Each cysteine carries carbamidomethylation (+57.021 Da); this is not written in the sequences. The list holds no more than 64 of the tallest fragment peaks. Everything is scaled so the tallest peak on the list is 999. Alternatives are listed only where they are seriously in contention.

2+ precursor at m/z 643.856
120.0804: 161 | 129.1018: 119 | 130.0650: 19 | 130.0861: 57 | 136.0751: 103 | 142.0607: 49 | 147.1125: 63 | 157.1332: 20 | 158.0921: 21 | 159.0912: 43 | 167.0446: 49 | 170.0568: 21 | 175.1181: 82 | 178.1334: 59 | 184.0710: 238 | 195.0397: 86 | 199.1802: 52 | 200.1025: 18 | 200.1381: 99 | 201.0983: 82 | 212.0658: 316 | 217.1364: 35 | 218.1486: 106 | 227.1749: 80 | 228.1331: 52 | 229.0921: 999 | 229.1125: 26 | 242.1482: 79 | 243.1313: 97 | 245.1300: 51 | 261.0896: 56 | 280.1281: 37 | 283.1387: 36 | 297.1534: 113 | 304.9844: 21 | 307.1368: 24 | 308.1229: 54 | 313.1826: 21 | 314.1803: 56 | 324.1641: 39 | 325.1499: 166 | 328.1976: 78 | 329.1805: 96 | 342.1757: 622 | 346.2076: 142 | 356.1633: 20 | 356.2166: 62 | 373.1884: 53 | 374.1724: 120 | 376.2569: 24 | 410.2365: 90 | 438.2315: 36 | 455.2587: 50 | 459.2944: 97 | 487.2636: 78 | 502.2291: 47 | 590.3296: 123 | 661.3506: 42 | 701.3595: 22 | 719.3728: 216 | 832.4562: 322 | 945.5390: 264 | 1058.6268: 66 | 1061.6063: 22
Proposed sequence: NNLLIEMLQAK [99%]
Monoisotopic mass: 1285.7064 Da; Explained intensity: 77%; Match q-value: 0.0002; Measured neutral mass: 1285.697 Da
Peak assignments:
120.0804: 161 <unknown> | 129.1018: 119 <y1-H2O> | 130.0650: 19 <unknown> | 130.0861: 57 <y1-NH3> | 136.0751: 103 <unknown> | 142.0607: 49 <unknown> | 147.1125: 63 <y1> | 157.1332: 20 <unknown> | 158.0921: 21 <unknown> | 159.0912: 43 <unknown> | 167.0446: 49 <unknown> | 170.0568: 21 <unknown> | 175.1181: 82 <unknown> | 178.1334: 59 <unknown> | 184.0710: 238 <unknown> | 195.0397: 86 <unknown> | 199.1802: 52 <LL-CO internal> | 200.1025: 18 <QA internal> | 200.1381: 99 <y2-H2O> | 201.0983: 82 <a2> | 212.0658: 316 <b2-NH3> | 217.1364: 35 <ML-CO internal> | 218.1486: 106 <y2> | 227.1749: 80 <LL internal> | 228.1331: 52 <NL internal> | 229.0921: 999 <b2> | 229.1125: 26 <unknown> | 242.1482: 79 <LQ internal> | 243.1313: 97 <IE internal> | 245.1300: 51 <ML internal> | 261.0896: 56 <EM internal> | 280.1281: 37 <unknown> | 283.1387: 36 <unknown> | 297.1534: 113 <unknown> | 304.9844: 21 <unknown> | 307.1368: 24 <unknown> | 308.1229: 54 <unknown> | 313.1826: 21 <unknown> | 314.1803: 56 <a3> | 324.1641: 39 <b3-H2O> | 325.1499: 166 <b3-NH3> | 328.1976: 78 <y3-H2O> | 329.1805: 96 <y3-NH3> | 342.1757: 622 <b3> | 346.2076: 142 <y3> | 356.1633: 20 <IEM-H2O internal> | 356.2166: 62 <LIE internal> | 373.1884: 53 <MLQ internal> | 374.1724: 120 <IEM internal> | 376.2569: 24 <unknown> | 410.2365: 90 <unknown> | 438.2315: 36 <b4-NH3> | 455.2587: 50 <b4> | 459.2944: 97 <y4> | 487.2636: 78 <unknown> | 502.2291: 47 <EMLQ internal> | 590.3296: 123 <y5> | 661.3506: 42 <unknown> | 701.3595: 22 <y6-H2O> | 719.3728: 216 <y6> | 832.4562: 322 <y7> | 945.5390: 264 <y8> | 1058.6268: 66 <y9> | 1061.6063: 22 <unknown>

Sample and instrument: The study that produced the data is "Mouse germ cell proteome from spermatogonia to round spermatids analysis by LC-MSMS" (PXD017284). Sample origin: Mus musculus. Conditions of this sample: material: male germ cells; fraction: fraction 4. The peptides come from proteins digested with trypsin. Acquired on Q Exactive HF with HCD.